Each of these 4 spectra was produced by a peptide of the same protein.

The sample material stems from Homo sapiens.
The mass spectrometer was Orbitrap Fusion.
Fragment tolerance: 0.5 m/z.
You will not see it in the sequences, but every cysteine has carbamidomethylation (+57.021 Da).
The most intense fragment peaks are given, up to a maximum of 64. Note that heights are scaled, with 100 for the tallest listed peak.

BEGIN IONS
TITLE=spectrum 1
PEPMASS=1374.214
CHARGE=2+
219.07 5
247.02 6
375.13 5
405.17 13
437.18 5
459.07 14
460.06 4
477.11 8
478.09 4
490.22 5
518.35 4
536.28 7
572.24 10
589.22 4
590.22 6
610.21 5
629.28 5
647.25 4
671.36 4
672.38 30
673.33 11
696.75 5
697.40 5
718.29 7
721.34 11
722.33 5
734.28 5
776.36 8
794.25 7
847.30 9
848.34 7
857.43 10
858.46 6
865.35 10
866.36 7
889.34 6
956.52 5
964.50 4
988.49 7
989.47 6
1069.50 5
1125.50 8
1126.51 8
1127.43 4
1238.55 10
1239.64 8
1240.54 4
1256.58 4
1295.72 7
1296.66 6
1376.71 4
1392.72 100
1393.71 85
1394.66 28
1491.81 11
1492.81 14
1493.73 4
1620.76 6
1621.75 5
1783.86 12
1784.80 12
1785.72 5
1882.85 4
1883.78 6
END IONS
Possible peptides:
1. DMETIGFAVYEVPPELVGQPAVHLK[Label:13C(6)15N(2)] (99%)
Assignments:
219.07  a2
247.02  b2
405.17  y3
459.07  b4-H2O
477.11  b4
572.24  b5-H2O
590.22  b5
629.28  b6-H2O
647.25  b6
672.38  y6
673.33  y6 isotope
696.75  y13²⁺
776.36  b7-H2O
794.25  b7
847.30  b8-H2O
857.43  y8
858.46  y8 isotope
865.35  b8
866.36  b8 isotope
956.52  y9
964.50  b9
1069.50  y10
1238.55  b11-H2O
1239.64  b11-H2O isotope
1256.58  b11
1295.72  y12
1296.66  y12 isotope
1392.72  y13
1393.71  y13 isotope
1491.81  y14
1620.76  y15
1621.75  y15 isotope
1783.86  y16
1784.80  y16 isotope
1882.85  y17
1883.78  y17 isotope

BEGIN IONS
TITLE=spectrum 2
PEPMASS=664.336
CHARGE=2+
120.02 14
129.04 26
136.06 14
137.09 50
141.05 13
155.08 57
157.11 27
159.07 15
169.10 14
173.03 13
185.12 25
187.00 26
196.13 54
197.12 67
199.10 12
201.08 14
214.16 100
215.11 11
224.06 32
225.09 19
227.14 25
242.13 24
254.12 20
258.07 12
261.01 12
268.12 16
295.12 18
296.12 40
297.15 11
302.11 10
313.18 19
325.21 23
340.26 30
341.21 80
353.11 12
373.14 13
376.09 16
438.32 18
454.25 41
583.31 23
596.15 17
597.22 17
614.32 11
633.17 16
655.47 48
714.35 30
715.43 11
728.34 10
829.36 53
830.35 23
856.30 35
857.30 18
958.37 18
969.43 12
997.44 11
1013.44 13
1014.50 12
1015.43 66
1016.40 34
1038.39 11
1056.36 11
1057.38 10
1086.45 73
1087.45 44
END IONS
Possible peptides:
1. QLAGEDMEISVK[Label:13C(6)15N(2)] (99%)
Assignments:
137.09  y1-H2O
155.08  y1
214.16  a2
224.06  b2-H2O
242.13  b2
254.12  y2
295.12  b3-H2O
296.12  b3-NH3
313.18  b3
341.21  y3
353.11  b4-NH3
454.25  y4
583.31  y5
596.15  b6-H2O
597.22  b6-NH3
614.32  b6
655.47  prec-H2O²⁺
714.35  y6
715.43  y6 isotope
728.34  b7-NH3
829.36  y7
830.35  y7 isotope
856.30  b8-H2O
958.37  y8
969.43  b9-H2O
997.44  y9-H2O
1015.43  y9
1016.40  y9 isotope
1056.36  b10-H2O
1086.45  y10
1087.45  y10 isotope

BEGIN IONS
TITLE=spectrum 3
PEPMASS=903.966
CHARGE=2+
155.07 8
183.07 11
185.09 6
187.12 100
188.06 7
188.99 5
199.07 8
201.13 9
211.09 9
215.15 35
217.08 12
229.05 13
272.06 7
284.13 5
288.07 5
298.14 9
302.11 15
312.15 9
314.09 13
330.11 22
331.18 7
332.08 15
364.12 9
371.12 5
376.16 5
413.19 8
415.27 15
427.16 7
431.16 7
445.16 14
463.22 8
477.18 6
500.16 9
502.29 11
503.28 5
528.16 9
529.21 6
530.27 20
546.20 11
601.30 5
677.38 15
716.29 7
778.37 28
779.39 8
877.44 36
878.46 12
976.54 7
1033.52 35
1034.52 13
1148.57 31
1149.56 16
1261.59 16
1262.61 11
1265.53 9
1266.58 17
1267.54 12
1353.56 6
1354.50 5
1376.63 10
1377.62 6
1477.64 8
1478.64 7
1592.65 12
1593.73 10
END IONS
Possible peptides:
1. TLDTDLDGVVTFDLFK[Label:13C(6)15N(2)] (99%)
Assignments:
155.07  y1
187.12  a2
215.15  b2
284.13  y2-H2O
302.11  y2 or a3
312.15  b3-H2O
330.11  b3
413.19  b4-H2O
415.27  y3
431.16  b4
528.16  b5-H2O
530.27  y4
546.20  b5
677.38  y5
778.37  y6
779.39  y6 isotope
877.44  y7
878.46  y7 isotope
976.54  y8
1033.52  y9
1034.52  y9 isotope
1148.57  y10
1149.56  y10 isotope
1261.59  y11
1262.61  y11 isotope
1376.63  y12
1377.62  y12 isotope
1477.64  y13
1478.64  y13 isotope
1592.65  y14
1593.73  y14 isotope

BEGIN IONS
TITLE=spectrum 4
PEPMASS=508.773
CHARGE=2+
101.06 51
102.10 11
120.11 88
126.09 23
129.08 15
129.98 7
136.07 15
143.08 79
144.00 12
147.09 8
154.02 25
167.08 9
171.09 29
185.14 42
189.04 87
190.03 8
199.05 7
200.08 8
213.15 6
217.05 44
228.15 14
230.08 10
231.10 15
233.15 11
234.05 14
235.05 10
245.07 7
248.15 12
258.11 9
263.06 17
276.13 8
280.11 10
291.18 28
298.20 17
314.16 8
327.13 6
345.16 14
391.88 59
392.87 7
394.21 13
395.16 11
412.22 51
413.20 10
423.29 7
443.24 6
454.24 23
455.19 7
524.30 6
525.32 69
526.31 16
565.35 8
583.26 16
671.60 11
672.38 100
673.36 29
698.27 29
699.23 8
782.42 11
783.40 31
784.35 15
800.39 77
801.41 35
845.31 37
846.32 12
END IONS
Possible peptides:
1. SEQFINLR[Label:13C(6)15N(4)] (99%)
Assignments:
120.11  Imm-F
167.08  y1-H2O
185.14  y1
189.04  a2
199.05  b2-H2O
200.08  b2-NH3
217.05  b2
280.11  y2-H2O
298.20  y2
327.13  b3-H2O
345.16  b3
394.21  y3-H2O
412.22  y3
413.20  y3 isotope
525.32  y4
526.31  y4 isotope
672.38  y5
673.36  y5 isotope
800.39  y6
801.41  y6 isotope

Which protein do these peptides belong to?
Calpain-1 catalytic subunit (CAPN1, P07384).

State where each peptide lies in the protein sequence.
DMETIGFAVYEVPPELVGQPAVHLK (437-461), SEQFINLR (474-481), QLAGEDMEISVK (553-564), TLDTDLDGVVTFDLFK (691-706).

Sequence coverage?
Of 714 residues, they cover 61 (9%).